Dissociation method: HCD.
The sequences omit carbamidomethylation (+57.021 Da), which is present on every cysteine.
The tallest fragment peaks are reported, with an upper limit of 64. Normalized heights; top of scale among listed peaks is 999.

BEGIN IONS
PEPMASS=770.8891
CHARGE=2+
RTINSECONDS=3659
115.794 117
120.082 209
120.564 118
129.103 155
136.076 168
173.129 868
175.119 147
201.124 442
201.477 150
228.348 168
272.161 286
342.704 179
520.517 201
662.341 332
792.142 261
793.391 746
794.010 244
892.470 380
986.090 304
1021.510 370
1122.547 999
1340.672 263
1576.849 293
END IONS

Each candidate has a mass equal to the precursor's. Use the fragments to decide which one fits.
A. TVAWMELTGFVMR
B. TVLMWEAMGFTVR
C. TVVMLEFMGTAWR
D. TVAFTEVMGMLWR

D

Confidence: very strong
Explained peaks: 120.082 imm(F), 173.129 a(2), 175.119 y(1), 201.124 b(2), 272.161 b(3), 662.341 y(5), 793.391 y(6), 892.470 y(7), 1021.510 y(8), 1122.547 y(9), 1340.672 y(11)